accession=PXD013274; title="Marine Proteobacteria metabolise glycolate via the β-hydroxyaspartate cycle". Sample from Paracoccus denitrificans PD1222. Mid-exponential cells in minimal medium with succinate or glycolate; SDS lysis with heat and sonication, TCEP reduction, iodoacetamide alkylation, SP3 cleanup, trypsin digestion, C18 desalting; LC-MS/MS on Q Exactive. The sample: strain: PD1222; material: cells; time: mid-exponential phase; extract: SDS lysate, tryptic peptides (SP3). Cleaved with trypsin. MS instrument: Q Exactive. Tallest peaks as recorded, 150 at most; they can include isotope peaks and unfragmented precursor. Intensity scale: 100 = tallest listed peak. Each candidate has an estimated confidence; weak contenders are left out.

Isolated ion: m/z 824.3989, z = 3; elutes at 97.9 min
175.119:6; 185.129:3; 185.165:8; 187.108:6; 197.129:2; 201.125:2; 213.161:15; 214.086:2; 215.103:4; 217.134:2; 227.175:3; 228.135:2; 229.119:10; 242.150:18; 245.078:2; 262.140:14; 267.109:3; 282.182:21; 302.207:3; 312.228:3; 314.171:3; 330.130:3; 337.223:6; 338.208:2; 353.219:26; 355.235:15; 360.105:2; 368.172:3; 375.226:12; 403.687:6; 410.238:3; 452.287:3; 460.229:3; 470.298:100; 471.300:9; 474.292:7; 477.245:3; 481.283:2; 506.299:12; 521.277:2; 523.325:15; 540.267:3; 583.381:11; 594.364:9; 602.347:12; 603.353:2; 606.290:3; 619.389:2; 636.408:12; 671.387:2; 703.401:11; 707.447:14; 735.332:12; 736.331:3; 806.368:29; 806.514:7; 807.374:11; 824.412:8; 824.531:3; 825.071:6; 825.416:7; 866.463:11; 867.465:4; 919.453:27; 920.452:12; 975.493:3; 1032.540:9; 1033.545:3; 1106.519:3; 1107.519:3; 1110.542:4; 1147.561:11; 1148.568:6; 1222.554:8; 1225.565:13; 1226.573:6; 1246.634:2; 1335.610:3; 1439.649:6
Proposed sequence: HEPIEEAIIDVDDEYTGAVIDK
Confidence: confident
Alternatives: none
Modifications: none; Elemental formula: C108H167N25O41; Calculated mass: 2470.1751 Da; Error: -0.1 ppm; Matched intensity: 39%; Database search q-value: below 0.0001; Species: Paracoccus denitrificans; Residues whose order the peaks leave open: H1-E2, P3-I4, D13-E14, G17-A18, D21-K22
Assignments: y2 at 262.140; y3 at 375.226; y4 at 474.292; y6 at 602.347; y7 at 703.401; y8 at 866.463; y10 at 1110.542; y11 at 1225.565; y13 at 1439.649; b2 at 267.109; b4 at 477.245; b5 at 606.290; b6 at 735.332; b6++ at 368.172; b7 at 806.368; b7++ at 403.687; b8 at 919.453; b8++ at 460.229; b9 at 1032.540; b10 at 1147.561; b11 at 1246.634; internal GAV at 228.135; internal EAI at 314.171; internal EEA at 330.130; internal DDE at 360.105; internal PIEEA at 540.267; y6 M+1 at 603.353; b6 M+1 at 736.331; b7 M+1 at 807.374; y8 M+1 at 867.465; b8 M+1 at 920.452; b9 M+1 at 1033.545; b10 M+1 at 1148.568; y11 M+1 at 1226.573